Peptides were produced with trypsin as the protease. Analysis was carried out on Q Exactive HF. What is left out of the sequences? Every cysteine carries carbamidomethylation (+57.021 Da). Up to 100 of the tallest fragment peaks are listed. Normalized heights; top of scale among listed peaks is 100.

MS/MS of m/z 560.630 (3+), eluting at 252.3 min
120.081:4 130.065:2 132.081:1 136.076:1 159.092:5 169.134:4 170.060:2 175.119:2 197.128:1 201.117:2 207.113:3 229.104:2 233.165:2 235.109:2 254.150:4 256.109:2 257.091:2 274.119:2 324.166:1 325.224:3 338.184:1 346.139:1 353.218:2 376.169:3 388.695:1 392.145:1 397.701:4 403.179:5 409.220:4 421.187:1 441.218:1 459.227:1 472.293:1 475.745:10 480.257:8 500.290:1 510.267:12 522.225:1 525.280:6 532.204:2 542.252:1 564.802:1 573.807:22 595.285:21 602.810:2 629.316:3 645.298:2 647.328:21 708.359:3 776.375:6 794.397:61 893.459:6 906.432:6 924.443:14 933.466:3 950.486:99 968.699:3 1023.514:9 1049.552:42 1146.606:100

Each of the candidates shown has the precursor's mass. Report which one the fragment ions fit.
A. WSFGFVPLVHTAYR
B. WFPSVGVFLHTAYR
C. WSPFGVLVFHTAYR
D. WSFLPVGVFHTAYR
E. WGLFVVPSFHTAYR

The answer is WSFLPVGVFHTAYR, option D. Matches (b and y ions) = 8 for A, 6 for B, 10 for C, 17 for D and 9 for E.

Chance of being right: 99%
Fragment ions: 175.119 = y1; 338.184 = y2; 409.220 = y3; 510.267 = y4; 647.328 = y5; 324.166 = y5²⁺; 794.397 = y6; 397.701 = y6²⁺; 893.459 = y7; 950.486 = y8; 475.745 = y8²⁺; 1049.552 = y9; 525.280 = y9²⁺; 1146.606 = y10; 573.807 = y10²⁺; 274.119 = b2; 421.187 = b3; 629.316 = y5-H2O; 388.695 = y6-H2O²⁺; 933.466 = y8-NH3; 564.802 = y10-H2O²⁺; 256.109 = b2-H2O; 403.179 = b3-H2O; 169.134 = int(PV-CO); 197.128 = int(PV); 207.113 = int(SF-CO); 235.109 = int(SF); 254.150 = int(PVG); 353.218 = int(PVGV); 500.290 = int(PVGVF); 120.081 = F immonium; 136.076 = Y immonium; 159.092 = W immonium